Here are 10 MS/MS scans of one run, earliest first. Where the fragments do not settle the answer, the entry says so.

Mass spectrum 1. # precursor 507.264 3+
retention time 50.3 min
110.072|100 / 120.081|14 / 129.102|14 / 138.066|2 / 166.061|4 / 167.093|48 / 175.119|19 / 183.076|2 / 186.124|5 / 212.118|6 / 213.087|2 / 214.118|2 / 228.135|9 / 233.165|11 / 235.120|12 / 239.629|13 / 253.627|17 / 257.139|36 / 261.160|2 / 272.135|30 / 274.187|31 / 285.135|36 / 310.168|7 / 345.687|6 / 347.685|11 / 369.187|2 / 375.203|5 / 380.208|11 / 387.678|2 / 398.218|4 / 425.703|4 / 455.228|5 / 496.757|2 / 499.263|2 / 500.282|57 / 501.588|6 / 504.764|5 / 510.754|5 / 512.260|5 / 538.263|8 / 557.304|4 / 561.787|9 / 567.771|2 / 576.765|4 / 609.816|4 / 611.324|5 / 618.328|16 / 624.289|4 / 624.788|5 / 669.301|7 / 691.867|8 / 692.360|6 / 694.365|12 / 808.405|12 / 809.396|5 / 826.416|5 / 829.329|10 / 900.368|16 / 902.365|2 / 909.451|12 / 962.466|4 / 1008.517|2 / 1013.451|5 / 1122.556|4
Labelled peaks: y1 at 175.119, y2 at 274.187, y4 at 500.282, y5 at 694.365, y5 2+ at 347.685, y6 at 808.405, y7 at 909.451, y7 2+ at 455.228, y8 at 1008.517, y8 2+ at 504.764, y9 at 1122.556, y9 2+ at 561.787, y10 2+ at 618.328, y11 2+ at 691.867, b2 at 285.135, b3 at 398.218, b4 at 512.260, b5 at 611.324, b7 at 826.416, b8 2+ at 510.754, y10-NH3 2+ at 609.816, b3-H2O at 380.208, b7-NH3 at 809.396, a2 at 257.139, p-NH3 3+ at 501.588, internal NV-CO at 186.124, internal NV at 214.118, internal IN at 228.135, internal FI-CO at 233.165, internal FI at 261.160, internal FIN at 375.203, imm. H at 110.072, imm. F at 120.081
Putative peptide: HFINVTNH(cam)PEVR 90%
Modifications: carbamidomethylation on H8 | Explained intensity: 65% | Cleavages seen: 10 of 11 | Species: Nematostella vectensis | Measured neutral mass: 1518.770 Da | Residues whose order the peaks leave open: P9-E10

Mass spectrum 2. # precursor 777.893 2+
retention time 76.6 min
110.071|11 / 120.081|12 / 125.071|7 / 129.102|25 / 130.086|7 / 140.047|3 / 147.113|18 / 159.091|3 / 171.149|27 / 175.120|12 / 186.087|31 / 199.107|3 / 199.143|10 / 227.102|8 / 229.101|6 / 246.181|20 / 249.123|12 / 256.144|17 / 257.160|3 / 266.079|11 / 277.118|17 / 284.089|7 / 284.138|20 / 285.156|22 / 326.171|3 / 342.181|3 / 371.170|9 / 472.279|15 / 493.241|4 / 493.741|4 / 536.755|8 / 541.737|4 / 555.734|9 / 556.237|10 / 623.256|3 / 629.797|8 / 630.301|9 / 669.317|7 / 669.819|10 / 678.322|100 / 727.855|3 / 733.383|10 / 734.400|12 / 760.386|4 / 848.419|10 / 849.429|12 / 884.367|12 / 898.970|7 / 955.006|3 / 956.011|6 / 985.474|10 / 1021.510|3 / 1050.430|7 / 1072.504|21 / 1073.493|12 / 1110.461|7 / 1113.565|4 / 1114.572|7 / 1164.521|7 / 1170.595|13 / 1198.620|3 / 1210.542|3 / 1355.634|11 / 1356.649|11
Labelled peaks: y1 at 147.113, y2 at 246.181, y4 at 472.279, y6 at 733.383, y7 at 848.419, y8 at 985.474, y8 2+ at 493.241, y9 at 1072.504, y9 2+ at 536.755, y10 2+ at 629.797, y11 at 1355.634, y11 2+ at 678.322, y12 2+ at 727.855, b2 at 199.143, y1-H2O at 129.102, y1-NH3 at 130.086, y11-H2O 2+ at 669.317, a2 at 171.149, internal PE-CO at 199.107, internal PE at 227.102, internal PW-CO at 256.144, internal PW at 284.138, internal PEV at 326.171, internal PWS at 371.170, internal PWSHD at 623.256, imm. H at 110.071, imm. F at 120.081, imm. W at 159.091, y8 2+ isotope at 493.741, y10 2+ isotope at 630.301, y11-H2O 2+ isotope at 669.819, y7 isotope at 849.429, y11 isotope at 1356.649
Putative peptide: VVPWSHDFNPEVK at M+1 99%
Modifications: none | Explained intensity: 63% | Cleavages seen: 10 of 12 | Species: Nematostella vectensis | Measured neutral mass: 1553.771 Da (M+1 peak) | Residues whose order the peaks leave open: F8-N9, P10-E11

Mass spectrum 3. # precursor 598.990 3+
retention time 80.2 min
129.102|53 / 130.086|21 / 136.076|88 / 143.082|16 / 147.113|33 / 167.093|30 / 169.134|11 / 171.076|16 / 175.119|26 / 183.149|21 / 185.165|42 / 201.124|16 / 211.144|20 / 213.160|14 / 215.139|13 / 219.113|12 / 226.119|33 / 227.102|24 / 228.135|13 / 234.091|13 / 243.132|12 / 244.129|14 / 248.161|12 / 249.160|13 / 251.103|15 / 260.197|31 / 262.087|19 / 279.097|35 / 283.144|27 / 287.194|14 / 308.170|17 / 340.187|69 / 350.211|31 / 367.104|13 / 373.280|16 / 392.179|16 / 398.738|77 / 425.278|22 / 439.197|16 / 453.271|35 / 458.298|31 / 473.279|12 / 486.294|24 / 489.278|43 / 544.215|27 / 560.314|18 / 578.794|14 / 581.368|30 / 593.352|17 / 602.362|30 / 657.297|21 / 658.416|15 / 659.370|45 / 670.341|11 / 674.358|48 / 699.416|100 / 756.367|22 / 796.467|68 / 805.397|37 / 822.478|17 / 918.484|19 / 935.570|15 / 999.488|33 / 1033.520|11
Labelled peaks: y1 at 175.119, y4 at 489.278, y5 at 602.362, y6 at 699.416, y6 2+ at 350.211, y7 at 796.467, y7 2+ at 398.738, y11 2+ at 670.341, b3 at 244.129, b9 at 999.488, b3-H2O at 226.119, internal H(cam)SFD at 544.215
Putative peptide: GSVVLH(cam)SFDPPITNVR 30%; alternatively GSVVLHSFD(cam)PPITNVR 5%
Measured neutral mass: 1793.948 Da

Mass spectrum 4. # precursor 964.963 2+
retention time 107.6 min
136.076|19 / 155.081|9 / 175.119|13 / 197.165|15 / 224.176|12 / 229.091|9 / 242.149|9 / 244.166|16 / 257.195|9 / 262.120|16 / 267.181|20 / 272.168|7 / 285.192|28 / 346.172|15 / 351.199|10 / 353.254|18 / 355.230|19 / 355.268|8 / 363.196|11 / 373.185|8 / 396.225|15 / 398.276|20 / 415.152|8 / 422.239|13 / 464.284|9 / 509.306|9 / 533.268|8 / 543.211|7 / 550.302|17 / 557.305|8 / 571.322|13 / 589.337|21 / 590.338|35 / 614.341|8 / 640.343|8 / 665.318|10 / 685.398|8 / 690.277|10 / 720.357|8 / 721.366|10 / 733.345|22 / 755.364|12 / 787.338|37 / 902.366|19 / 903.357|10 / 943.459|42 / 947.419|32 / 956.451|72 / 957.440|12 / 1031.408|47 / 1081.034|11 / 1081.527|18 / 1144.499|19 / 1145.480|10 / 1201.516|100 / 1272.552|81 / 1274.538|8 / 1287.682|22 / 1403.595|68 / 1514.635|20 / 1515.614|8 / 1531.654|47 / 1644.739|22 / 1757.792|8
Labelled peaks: y1 at 175.119, y3 at 363.196, y6 at 787.338, y7 at 902.366, y8 at 1031.408, y9 at 1144.499, y10 at 1201.516, y11 at 1272.552, y12 at 1403.595, y13 at 1531.654, y14 at 1644.739, b2 at 285.192, b3 at 398.276, b12 2+ at 733.345, y3-NH3 at 346.172, y13-NH3 at 1514.635, b2-H2O at 267.181, b4-NH3 at 509.306, b5-NH3 at 640.343, a2 at 257.195, p-NH3 2+ at 956.451, internal LQ at 242.149, imm. Y at 136.076
Putative peptide: (carb)-KLLQMAGIEDC(cam)YTSTR 85%
Modifications: carbamylation on the N-terminus and carbamidomethylation on C11 | Explained intensity: 56% | Cleavages seen: 12 of 15 | Species: Nematostella vectensis | Measured neutral mass: 1927.911 Da | Residues whose order the peaks leave open: K1-L2, C11-Y12, S14-T15

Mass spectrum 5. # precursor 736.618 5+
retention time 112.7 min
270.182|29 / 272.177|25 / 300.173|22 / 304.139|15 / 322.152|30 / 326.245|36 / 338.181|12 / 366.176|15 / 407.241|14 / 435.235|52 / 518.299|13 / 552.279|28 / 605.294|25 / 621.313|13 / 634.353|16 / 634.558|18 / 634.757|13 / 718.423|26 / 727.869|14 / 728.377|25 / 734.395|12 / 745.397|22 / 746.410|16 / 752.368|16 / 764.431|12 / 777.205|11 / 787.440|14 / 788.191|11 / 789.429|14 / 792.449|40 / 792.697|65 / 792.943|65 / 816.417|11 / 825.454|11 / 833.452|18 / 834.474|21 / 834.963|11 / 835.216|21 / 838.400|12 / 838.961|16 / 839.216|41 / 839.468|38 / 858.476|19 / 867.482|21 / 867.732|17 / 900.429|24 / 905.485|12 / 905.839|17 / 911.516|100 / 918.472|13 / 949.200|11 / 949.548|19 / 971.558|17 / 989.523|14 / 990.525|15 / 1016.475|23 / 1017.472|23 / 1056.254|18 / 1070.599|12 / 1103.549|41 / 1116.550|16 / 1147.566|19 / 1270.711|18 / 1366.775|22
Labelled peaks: y6 at 745.397, y7 at 858.476, y8 at 971.558, y11 at 1270.711, y24 2+ at 1366.775, y24 3+ at 911.516, y25 3+ at 949.200, y28 3+ at 1056.254, b3 at 326.245, b7 at 833.452, y6-NH3 at 728.377, internal PSH-H2O at 304.139, internal PSH at 322.152, internal SHI at 338.181, internal PSHI at 435.235
Putative peptide: VILWPSHIPYLPRPPSIANQKGELLLHVQFSK at M+1 80%
Measured neutral mass: 3678.054 Da (M+1 peak)

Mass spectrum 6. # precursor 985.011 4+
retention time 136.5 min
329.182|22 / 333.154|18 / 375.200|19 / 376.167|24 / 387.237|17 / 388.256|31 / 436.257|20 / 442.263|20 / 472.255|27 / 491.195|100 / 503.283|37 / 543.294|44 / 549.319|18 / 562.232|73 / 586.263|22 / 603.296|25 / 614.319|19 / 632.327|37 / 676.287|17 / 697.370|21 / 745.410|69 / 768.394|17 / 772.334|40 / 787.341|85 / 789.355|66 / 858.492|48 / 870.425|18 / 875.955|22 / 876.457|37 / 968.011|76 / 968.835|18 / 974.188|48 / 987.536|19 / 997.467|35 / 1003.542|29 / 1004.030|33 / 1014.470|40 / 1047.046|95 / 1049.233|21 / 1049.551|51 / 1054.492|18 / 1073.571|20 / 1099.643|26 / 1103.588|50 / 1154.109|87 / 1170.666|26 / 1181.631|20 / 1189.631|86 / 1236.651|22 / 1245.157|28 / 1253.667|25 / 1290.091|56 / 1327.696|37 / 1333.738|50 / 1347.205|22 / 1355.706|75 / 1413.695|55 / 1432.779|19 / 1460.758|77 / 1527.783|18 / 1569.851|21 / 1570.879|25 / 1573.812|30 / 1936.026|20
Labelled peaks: y3 at 388.256, y4 at 503.283, y5 at 632.327, y6 at 745.410, y7 at 858.492, y9 at 1099.643, y10 at 1170.666, y11 at 1333.738, y13 at 1569.851, y16 2+ at 968.011, y17 2+ at 1003.542, y18 2+ at 1047.046, y19 2+ at 1103.588, y20 2+ at 1154.109, y21 2+ at 1189.631, y22 2+ at 1253.667, y24 2+ at 1355.706, y26 2+ at 1460.758, y26 3+ at 974.188, y28 3+ at 1049.233, b4 at 472.255, b5 at 603.296, b7 at 789.355, b9 at 1014.470, y5-H2O at 614.319, y22-NH3 2+ at 1245.157, y24-NH3 2+ at 1347.205, b5-NH3 at 586.263, b7-NH3 at 772.334, internal GFQ at 333.154, internal PFM at 376.167, internal PQPI at 436.257, internal PFMD at 491.195, internal PIGFQ at 543.294, internal PFMDA at 562.232
Putative peptide: LNPFMDAPQPIGFQATISAPHMHVYALQILEDQLK at M+3 99%
Modifications: none | Explained intensity: 66% | Cleavages seen: 21 of 34 | Species: Nematostella vectensis | Measured neutral mass: 3936.015 Da (M+3 peak) | Residues whose order the peaks leave open: L1-F4, D6-A7, P8-Q9, P10-I11, G12-F13, P20-M22, H23-V24, L27-Q28, Q33-K35

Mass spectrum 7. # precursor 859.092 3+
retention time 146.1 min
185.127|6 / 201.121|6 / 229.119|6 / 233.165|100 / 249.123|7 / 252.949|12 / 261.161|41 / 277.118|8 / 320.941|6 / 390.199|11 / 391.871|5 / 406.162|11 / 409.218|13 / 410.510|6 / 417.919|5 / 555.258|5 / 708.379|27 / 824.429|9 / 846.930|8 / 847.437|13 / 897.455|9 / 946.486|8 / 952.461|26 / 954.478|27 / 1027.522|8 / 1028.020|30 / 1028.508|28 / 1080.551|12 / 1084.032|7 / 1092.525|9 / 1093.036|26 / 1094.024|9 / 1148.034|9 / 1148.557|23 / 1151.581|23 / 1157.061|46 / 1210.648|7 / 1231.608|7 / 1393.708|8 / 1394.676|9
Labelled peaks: y3 at 409.218, y5 at 708.379, y7 at 952.461, y8 at 1080.551, y9 at 1151.581, y11 at 1393.708, y14 2+ at 846.930, y15 2+ at 897.455, y16 2+ at 954.478, y17 2+ at 1028.020, y18 2+ at 1092.525, y19 2+ at 1157.061, b2 at 261.161, b3 at 390.199, y18-NH3 2+ at 1084.032, y19-H2O 2+ at 1148.034, y19-NH3 2+ at 1148.557, a2 at 233.165, internal LA at 185.127, internal IS at 201.121, internal FE-CO at 249.123, internal FE at 277.118, internal FEE at 406.162, y14 2+ isotope at 847.437
Putative peptide: LFEEFNTGLEELAKEDWISFR at M+2 99%
Modifications: none | Explained intensity: 76% | Cleavages seen: 12 of 20 | Species: Nematostella vectensis | Measured neutral mass: 2574.254 Da (M+2 peak) | Residues whose order the peaks leave open: L1-F2, G8-E10, E11-L12, E15-D16, W17-I18, S19-R21

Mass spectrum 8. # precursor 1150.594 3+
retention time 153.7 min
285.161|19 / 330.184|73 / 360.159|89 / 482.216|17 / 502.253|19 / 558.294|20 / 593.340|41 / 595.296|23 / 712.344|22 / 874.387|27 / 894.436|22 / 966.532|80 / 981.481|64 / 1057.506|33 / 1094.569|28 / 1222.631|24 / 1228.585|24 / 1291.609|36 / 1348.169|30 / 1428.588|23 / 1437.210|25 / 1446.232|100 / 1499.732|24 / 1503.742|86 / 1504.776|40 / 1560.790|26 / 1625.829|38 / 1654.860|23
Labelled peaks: y5 at 593.340, y7 at 894.436, y8 at 981.481, y9 at 1094.569, y10 at 1222.631, y22 2+ at 1291.609, y23 2+ at 1348.169, y25 2+ at 1446.232, y26 2+ at 1503.742, y28 2+ at 1625.829, b3 at 330.184, b5 at 558.294, y25-H2O 2+ at 1437.210, internal MLD at 360.159
Putative peptide: VVMLDPVLTSALINKNEEMEQLSWDALFSR at M+1 90%
Modifications: none | Explained intensity: 63% | Cleavages seen: 11 of 29 | Species: Nematostella vectensis | Measured neutral mass: 3448.760 Da (M+1 peak) | Residues whose order the peaks leave open: P6-V7, T9-E20, W24-D25, A26-R30

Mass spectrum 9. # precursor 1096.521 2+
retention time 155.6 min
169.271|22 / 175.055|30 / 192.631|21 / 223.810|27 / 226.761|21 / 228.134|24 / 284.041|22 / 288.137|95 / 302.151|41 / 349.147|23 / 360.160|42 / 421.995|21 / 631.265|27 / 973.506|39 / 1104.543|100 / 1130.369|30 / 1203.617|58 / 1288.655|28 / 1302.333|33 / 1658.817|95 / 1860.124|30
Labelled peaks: y9 at 973.506, y10 at 1104.543, y11 at 1203.617, y16 at 1658.817, b1 at 175.055, b2 at 288.137, b5 at 631.265, internal GGI at 228.134, internal LMD at 360.160
Putative peptide: (carb)-MLMDPMGGIVMTNDGNAILR 40%
Measured neutral mass: 2191.027 Da

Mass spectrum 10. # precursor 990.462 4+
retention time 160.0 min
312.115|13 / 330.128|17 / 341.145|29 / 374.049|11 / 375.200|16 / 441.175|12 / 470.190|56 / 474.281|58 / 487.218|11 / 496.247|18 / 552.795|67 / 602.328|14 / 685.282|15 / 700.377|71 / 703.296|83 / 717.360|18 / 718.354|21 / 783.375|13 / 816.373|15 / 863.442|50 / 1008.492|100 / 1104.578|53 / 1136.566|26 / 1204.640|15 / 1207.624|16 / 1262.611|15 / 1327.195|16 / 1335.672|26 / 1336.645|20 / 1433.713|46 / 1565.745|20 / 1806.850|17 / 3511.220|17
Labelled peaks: y7 at 703.296, y8 at 816.373, b4 at 474.281, b6 at 700.377, b7 at 863.442, b8 2+ at 496.247, b9 at 1104.578, b9 2+ at 552.795, b10 2+ at 602.328, b12 at 1433.713, b12 2+ at 717.360, y7-H2O at 685.282, internal VDD at 330.128, internal PNE at 341.145, internal PNEE at 470.190
Putative peptide: RIGFPEYQLVDDMIQC(cam)VN(deam)FLAEEEDKLPNEEASG at M+2 50%; alternatively RIGFPEYQLVDDMIQ(deam)C(cam)VNFLAEEEDKLPNEEASG at M+2 25%; alternatively RIGFPEYQLVDDMIQC(cam)VNFLAEEEDKLPNEEASG at M+3 15%
Species: Nematostella vectensis | Measured neutral mass: 3957.819 Da (M+2 peak)

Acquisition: Taxon: Nematostella vectensis. Digestion: trypsin. Mass spectrometer: Q Exactive. Fragmentation method: HCD.